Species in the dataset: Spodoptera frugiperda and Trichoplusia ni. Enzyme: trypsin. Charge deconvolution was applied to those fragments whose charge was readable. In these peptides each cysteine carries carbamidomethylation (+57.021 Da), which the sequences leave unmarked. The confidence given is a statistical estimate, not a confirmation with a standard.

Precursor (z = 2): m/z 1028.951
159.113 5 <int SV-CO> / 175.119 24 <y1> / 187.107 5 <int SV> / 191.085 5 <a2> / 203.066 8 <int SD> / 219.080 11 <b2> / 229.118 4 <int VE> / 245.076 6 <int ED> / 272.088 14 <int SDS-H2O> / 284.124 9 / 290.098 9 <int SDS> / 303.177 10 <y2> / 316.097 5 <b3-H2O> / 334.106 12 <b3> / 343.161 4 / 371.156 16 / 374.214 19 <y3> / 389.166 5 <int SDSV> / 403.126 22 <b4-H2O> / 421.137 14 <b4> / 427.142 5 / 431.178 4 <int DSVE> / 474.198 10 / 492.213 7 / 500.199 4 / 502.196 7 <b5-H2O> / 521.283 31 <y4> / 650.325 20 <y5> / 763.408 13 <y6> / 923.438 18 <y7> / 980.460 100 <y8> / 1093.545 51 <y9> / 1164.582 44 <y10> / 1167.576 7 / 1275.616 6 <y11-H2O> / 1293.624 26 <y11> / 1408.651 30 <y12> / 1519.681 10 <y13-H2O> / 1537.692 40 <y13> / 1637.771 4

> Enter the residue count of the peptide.
Its length is 18 residues.

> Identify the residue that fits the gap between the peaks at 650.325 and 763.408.
The spacing of 113.083 matches leucine or isoleucine (L/I), whose residue mass is 113.084.

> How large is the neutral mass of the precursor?
It comes to 2055.887 Da, via (m/z − 1.00728) × 2.

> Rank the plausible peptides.
* MSDSVEDEALGCIEFAQR (confidence 0.99)

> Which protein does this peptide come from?
FAS-associated factor 1 isoform X1 (LOC118265774, A0A9R0DPV7, Spodoptera frugiperda), residues 314 to 331 (not unique: other genes encoding it, 1).

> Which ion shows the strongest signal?
m/z 980.460 represents y8, namely the last 8 residues (GCIEFAQR), charge 1+.

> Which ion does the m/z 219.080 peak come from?
Ion: b2. m/z: 219.080. Corresponds to the first 2 residues (MS), charge 1+.